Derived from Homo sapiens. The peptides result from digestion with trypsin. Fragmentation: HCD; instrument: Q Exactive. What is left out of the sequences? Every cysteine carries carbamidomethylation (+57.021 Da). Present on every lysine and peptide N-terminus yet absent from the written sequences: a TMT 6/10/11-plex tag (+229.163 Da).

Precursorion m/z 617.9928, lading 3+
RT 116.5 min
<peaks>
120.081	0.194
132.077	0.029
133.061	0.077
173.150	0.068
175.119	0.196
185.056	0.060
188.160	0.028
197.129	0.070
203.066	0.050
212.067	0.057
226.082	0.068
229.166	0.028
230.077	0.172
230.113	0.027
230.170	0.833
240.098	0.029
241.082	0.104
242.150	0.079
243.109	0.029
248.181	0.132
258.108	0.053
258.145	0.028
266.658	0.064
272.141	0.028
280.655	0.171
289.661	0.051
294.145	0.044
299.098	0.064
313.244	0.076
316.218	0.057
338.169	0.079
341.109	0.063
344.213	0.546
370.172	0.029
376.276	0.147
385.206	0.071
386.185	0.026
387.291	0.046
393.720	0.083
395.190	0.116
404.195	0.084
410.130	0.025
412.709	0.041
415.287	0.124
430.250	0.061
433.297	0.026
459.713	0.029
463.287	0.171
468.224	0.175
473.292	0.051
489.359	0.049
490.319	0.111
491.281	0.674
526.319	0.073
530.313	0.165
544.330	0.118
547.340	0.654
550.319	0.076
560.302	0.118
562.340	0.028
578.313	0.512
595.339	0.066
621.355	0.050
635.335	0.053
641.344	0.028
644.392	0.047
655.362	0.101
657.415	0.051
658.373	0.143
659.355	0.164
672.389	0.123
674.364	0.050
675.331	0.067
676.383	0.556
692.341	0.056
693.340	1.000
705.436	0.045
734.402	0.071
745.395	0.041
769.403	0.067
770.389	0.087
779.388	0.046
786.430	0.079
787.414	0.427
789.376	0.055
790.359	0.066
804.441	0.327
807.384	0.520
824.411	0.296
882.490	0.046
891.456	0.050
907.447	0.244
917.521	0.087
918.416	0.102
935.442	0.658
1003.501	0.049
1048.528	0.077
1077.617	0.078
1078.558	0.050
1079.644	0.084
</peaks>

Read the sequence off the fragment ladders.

A neutral mass of 1850.957 Da follows from the precursor at m/z 617.9928 with charge 3+.

The y-ion series, read from the C-terminus, with a start of 19.018 (water plus a proton):
y1 133.061: +114.043 = N
y2 490.319: +357.258 = K(+229.16)
y3 547.340: +57.021 = G
y4 676.383: +129.043 = E
y5 804.441: +128.058 = Q
y6 917.521: +113.080 = L/I
Between the last y ion and the whole peptide (MH+): 934.44 = residues not identified by this step

For the b series, read from the N-terminus and start from a proton (1.007):
b1 344.213: +343.206 = N with the terminal +229.16
b2 491.281: +147.068 = F
b3 578.313: +87.032 = S
b4 693.340: +115.027 = D
b5 807.384: +114.044 = N
b6 935.442: +128.058 = Q
b7 1048.528: +113.086 = L/I

Matched to NFSDNQLQEGKN, 1850.953 Da calc. The steps do not tell L from I, so the letters chosen there are not shown by the ladders.

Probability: 99%
Peak labels: y1 = 133.06, y2 = 490.32, y3 = 547.34, y4 = 676.38, y5 = 804.44, y6 = 917.52, b1 = 344.21, b2 = 491.28, b3 = 578.31, b4 = 693.34, b5 = 807.38, b6 = 935.44, b7 = 1048.53, y2-NH3 = 473.29, y3-NH3 = 530.31, y4-H2O = 658.37, y4-NH3 = 659.36, y5-H2O = 786.43, y5-NH3 = 787.41, y5-H2O 2+ = 393.72, b3-H2O = 560.30, b4-H2O = 675.33, b5-H2O = 789.38, b5-NH3 = 790.36, b6-NH3 = 918.42, a1 = 316.22, a2 = 463.29, a3 = 550.32, a5 = 779.39, a6 = 907.45, int SD-H2O = 185.06, int SD = 203.07, int DN = 230.08, int QE-CO = 230.11, int QE-H2O = 240.10, int QL = 242.15, int NQ = 243.11, int QE = 258.11, int GK-CO = 387.29, int GK = 415.29, int EGK-H2O = 526.32, int EGK = 544.33, int QEGK = 672.39, imm. F = 120.08, cleaved tag = 230.17